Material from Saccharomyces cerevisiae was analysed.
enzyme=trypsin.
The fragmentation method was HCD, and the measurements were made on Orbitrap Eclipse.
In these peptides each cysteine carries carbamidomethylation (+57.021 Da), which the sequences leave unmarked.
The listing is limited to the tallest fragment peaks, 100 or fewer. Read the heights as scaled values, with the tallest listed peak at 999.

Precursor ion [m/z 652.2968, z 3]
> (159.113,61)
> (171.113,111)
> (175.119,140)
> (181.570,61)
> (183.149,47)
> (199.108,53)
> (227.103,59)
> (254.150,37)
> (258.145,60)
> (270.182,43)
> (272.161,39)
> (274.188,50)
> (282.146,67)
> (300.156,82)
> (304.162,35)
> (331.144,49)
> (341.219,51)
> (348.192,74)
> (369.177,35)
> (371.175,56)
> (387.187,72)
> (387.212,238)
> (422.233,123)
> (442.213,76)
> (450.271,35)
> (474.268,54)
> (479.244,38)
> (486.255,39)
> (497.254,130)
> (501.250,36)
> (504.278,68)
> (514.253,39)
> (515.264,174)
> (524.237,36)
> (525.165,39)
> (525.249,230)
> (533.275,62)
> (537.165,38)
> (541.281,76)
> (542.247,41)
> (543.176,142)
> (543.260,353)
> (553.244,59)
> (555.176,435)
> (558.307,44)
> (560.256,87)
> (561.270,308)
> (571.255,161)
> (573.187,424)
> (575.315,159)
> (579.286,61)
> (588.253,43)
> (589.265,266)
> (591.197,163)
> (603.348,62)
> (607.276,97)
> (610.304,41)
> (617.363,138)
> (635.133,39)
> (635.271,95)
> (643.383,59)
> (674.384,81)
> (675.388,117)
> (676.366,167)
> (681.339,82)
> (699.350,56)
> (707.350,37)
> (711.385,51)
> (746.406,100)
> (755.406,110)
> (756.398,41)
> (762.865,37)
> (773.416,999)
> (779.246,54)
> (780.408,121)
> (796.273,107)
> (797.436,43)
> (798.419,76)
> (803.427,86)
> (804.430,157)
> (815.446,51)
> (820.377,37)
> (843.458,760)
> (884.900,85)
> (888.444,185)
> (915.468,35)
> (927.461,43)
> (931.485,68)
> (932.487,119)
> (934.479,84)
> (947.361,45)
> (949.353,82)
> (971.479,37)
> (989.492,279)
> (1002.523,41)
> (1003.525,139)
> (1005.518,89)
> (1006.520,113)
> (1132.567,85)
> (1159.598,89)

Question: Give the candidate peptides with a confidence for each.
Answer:
1. NDCTCQK[Acetyl]YPEITEVR, probability 0.99

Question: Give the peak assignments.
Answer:
175.119 y1
274.188 y2
504.278 y4
617.363 y5
746.406 y6
843.458 y7
422.233 y7++
1006.520 y8
779.246 b6
949.353 b7
989.492 y8-NH3
1159.598 y9-NH3
Probable co-eluting peptide: GIEAQEASDLIR [z=2] - b2 171.113, b3 300.156, y5 603.348, y6 674.384, y7 803.427, y8 931.485, y9 1002.523